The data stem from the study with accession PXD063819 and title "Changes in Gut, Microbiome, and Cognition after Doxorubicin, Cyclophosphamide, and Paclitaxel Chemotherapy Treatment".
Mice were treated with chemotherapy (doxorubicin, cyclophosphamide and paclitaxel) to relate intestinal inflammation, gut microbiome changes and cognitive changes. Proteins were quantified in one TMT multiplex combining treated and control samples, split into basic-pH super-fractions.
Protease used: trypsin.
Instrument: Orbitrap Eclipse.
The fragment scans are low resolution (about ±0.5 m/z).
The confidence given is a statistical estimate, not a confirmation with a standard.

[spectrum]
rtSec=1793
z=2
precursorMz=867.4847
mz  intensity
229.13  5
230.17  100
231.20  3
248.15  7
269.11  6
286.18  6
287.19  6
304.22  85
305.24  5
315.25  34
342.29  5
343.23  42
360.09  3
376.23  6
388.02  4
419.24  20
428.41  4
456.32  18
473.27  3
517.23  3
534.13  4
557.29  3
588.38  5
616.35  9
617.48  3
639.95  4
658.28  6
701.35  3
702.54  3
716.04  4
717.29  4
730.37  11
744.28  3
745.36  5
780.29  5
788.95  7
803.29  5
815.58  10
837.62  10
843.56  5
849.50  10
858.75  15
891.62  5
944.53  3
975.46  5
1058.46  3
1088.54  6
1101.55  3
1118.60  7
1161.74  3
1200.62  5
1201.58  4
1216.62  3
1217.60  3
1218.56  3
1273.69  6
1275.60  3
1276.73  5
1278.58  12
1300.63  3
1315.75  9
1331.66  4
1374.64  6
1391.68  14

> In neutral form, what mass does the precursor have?
1732.955 Da; that is (m/z − 1.00728) times 2.

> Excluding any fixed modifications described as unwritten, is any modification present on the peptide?
Yes. Reportable: a TMT 6/10/11-plex tag on the N-terminus, carbamidomethylation on C3 and a TMT 6/10/11-plex tag on K6.

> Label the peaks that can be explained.
304.22 -> y2 | 343.23 -> b1 | 315.25 -> a1 | 419.24 -> y3 | 456.32 -> b2 | 858.75 -> parent-H2O 2+ | 1391.68 -> y9 | 1278.58 -> y8 | 730.37 -> b4 | 815.58 -> a5 | 616.35 -> b3 | 1315.75 -> b7 | 1118.60 -> y7 | 1374.64 -> y9-NH3 | 287.19 -> y2-NH3 | 286.18 -> y2-H2O | 588.38 -> a3 | 1200.62 -> b6 | 843.56 -> b5 | 639.95 -> y8 2+ | 428.41 -> a2 | 534.13 -> y4 | 1201.58 -> b6 13C | 617.48 -> b3 13C | 517.23 -> y4-NH3 | 702.54 -> a4 | 1101.55 -> y7-NH3

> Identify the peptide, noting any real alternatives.
[+229.1629]-IIC[+57.0215]NLK[+229.1629]DDER, 0.99

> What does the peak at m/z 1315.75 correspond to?
m/z 1315.75 is due to b7, that is, the first 7 residues (IICNLKD), charge 1+.

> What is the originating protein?
Thioredoxin reductase 1, cytoplasmic (Txnrd1, Q9JMH6), residues 539 to 548.

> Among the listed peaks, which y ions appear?
y2, y3, y4, y7, y8 and y9.